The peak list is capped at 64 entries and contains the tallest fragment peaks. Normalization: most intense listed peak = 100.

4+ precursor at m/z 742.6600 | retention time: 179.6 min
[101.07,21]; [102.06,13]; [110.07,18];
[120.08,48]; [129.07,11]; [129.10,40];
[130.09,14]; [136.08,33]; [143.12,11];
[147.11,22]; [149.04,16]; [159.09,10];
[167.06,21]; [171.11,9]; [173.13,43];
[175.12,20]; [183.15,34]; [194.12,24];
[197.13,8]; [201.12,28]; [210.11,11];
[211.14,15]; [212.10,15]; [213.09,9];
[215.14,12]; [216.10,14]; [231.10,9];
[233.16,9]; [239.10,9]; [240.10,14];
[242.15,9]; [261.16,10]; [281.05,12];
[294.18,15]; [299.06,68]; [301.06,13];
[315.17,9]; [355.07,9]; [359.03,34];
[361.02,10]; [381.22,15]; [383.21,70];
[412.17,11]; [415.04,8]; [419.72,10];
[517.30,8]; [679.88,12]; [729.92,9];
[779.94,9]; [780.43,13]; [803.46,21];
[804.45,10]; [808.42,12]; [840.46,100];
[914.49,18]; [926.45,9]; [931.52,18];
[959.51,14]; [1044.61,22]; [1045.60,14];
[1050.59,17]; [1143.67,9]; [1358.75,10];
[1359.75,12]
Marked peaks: imm Q (101.07), imm E (102.06), y1-H2O (129.10), y1-NH3 (130.09), a2 (143.12), y1 (147.11), b2 (171.11), int(VSQ) (315.17), y4 (517.30), y12++ (679.88), y14++ (779.94), y14++ 13C (780.43), y7 (803.46), b8 (840.46), y8-NH3 (914.49), y8 (931.52), y9 (1044.61), b10 (1050.59), y10 (1143.67), y12 (1358.75), y12 13C (1359.75)
Top hit: VALRGEDVPLTEQTVSQVLQSAKEQIK with an M+1 precursor
Estimated confidence: 0.65
Other candidates: VALRGEDVPLTEQTVSQ(+0.98)VLQSAKEQIK [0.20]; VALRGEDVPLTEQ(+0.98)TVSQVLQSAKEQIK [0.05]
Organism: Homo sapiens; Neutral mass: 2966.611 Da (M+1 peak)

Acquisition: The sample was prepared from Homo sapiens. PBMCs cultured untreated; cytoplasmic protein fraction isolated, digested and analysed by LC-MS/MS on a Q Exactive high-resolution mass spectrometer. The sample: material: peripheral blood mononuclear cells; treatment: untreated control; extract: cytoplasmic proteins; method: LC-MS/MS, Q Exactive. Proteins were digested with trypsin. Precursor fragmentation: HCD.